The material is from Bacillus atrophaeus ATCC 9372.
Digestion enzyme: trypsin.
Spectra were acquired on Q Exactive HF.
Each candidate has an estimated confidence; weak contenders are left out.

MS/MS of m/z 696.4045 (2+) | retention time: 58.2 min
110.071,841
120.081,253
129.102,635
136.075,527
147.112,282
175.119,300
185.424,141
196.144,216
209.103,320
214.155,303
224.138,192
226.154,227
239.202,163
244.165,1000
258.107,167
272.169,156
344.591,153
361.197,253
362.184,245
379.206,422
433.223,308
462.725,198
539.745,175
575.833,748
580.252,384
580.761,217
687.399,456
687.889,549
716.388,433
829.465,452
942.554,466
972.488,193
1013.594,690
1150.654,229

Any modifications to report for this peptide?
The answer is no.

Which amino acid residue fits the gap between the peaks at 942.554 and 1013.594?
The gap equals 71.040 and corresponds to alanine (A), which has a residue mass of 71.037.

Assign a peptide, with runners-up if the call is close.
QLHALLSTVGQPK (0.99)

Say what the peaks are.
mz,ion
110.07,Imm-H
129.10,y1-H2O
147.11,y1
209.10,int HA
214.16,a2
224.14,b2-H2O
226.15,y2-H2O
244.17,y2
361.20,b3-H2O
362.18,b3-NH3
379.21,b3
433.22,b4-NH3
575.83,y11²⁺
687.40,precursor-H2O²⁺
687.89,precursor-NH3²⁺
716.39,y7
829.47,y8
942.55,y9
1013.59,y10
1150.65,y11

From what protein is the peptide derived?
THIF-type NAD/FAD binding fold domain-containing protein (BATR1942_11495, A0ABN3ZBT4), residues 65 to 77.